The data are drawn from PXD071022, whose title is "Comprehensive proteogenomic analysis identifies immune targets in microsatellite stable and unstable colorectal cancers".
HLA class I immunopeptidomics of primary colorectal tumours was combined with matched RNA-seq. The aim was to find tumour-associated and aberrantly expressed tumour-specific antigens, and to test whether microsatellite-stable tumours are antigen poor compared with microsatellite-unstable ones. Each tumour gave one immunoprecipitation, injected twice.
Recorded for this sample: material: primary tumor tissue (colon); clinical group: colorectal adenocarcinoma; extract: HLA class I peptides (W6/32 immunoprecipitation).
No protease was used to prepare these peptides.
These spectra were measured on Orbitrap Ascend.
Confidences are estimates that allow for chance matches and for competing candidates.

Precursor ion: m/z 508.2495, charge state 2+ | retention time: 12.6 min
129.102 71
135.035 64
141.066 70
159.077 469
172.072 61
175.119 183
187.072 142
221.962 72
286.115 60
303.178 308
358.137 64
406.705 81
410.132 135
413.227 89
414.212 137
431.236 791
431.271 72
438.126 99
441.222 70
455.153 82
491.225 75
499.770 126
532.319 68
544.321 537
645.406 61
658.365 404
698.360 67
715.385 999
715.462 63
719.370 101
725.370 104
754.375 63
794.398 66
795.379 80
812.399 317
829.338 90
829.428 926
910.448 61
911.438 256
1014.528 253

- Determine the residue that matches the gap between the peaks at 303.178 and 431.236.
  The residue matching the gap of 128.058 is glutamine (Q), residue mass 128.059.

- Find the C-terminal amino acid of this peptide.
  Arginine, i.e. R.

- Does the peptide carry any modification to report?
  Negative.

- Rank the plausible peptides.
  #1 DANGNIQQR: 99%

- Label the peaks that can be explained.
  * 175.119 = y1 +R
* 303.178 = y2 +Q
* 431.236 = y3 +Q
* 544.321 = y4 +I
* 658.365 = y5 +N
* 715.385 = y6 +G
* 829.428 = y7 +N
* 187.072 = b2 +DA
* 358.137 = b4 +NG
* 413.227 = y3-18
* 414.212 = y3-17
* 698.360 = y6-17
* 812.399 = y7-17
* 406.705 = y7-17(2+)
* 455.153 = b5-17
* 159.077 = a2
* 172.072 = internal NG
* 286.115 = internal NGN

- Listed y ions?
  y1, y2, y3, y4, y5, y6 and y7.

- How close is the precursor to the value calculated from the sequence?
  Taking 508.2494 as the calculated m/z, the error equals +0.2 ppm.

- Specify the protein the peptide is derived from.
  Dual specificity tyrosine-phosphorylation-regulated kinase 2 (DYRK2, Q92630), residues 585 to 593.